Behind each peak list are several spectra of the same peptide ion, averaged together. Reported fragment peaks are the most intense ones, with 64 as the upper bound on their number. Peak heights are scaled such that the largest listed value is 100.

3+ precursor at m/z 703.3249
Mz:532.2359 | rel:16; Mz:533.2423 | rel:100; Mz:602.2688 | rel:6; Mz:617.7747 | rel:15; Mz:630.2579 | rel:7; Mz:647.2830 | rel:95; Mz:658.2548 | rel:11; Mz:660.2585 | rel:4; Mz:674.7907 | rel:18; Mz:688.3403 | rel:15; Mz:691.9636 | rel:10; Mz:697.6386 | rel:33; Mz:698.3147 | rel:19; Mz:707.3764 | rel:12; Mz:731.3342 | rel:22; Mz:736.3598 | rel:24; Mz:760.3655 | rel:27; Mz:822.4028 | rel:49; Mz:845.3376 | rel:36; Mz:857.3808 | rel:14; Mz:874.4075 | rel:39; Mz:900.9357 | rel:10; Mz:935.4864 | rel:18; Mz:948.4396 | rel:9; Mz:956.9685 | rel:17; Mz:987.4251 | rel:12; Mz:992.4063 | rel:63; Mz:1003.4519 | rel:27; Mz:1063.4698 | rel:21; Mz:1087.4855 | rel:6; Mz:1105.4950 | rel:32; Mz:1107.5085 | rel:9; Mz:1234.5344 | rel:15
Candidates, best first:
#1 KLEEDDDFLENLNPC(+57.02)TR: 0.90
PTMs: carbamidomethylation on C15
Calculated mass: 2106.9528 Da
Share of listed intensity explained: 68%
Bonds covered: 7 of 16
Interpreted peaks: y4 533.2423 | y5 647.2830 | y6 760.3655 | y7 874.4075 | y8 1003.4519 | b7 845.3376 | b8 992.4063 | b9 1105.4950 | b10 1234.5344 | b10++ 617.7747 | b11++ 674.7907 | b12++ 731.3342 | y5-NH3 630.2579 | y7-NH3 857.3808 | b9-H2O 1087.4855 | prec-NH3+++ 697.6386

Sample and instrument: The sample was prepared from Zea mays. Fragmented using CID.